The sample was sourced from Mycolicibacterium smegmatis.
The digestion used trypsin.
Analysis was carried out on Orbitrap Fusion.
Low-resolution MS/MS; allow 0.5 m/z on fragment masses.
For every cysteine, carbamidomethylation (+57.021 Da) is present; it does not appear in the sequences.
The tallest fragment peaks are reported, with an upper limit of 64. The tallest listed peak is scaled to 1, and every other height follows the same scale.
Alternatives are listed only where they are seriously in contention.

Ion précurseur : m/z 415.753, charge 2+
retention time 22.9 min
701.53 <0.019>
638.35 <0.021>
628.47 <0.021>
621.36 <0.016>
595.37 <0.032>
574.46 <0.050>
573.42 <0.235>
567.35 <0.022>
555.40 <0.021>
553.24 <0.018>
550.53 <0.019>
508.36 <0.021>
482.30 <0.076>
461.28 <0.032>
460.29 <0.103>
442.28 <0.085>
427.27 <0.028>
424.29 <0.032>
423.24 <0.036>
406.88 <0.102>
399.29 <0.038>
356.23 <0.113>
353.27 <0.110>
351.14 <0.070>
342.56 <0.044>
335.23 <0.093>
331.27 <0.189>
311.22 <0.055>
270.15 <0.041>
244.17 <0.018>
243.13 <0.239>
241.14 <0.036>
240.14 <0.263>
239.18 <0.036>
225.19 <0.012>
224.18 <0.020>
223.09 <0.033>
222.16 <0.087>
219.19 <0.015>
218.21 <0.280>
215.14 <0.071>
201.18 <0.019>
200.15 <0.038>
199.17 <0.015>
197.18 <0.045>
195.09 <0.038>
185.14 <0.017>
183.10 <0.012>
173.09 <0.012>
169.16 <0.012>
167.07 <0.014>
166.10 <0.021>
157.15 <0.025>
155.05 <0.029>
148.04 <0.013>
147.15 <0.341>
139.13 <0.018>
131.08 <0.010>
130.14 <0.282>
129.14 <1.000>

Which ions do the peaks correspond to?
147.15 y1+ +K; 218.21 y2+ +A; 331.27 y3+ +L; 460.29 y4+ +E; 573.42 y5+ +L; 129.14 y1-H2O+; 200.15 y2-H2O+; 442.28 y4-H2O+; 555.40 y5-H2O+; 240.14 b2-H2O+; 353.27 b3-H2O+; 482.30 b4-H2O+; 595.37 b5-H2O+; 406.88 p-H2O++; 461.28 y4+ M+1; 574.46 y5+ M+1

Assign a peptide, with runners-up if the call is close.
EKLELAK 0.99

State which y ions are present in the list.
y1, y2, y3, y4 and y5.

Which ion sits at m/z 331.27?
The peak at m/z 331.27 is y3+: the last 3 residues (LAK), charge 1+.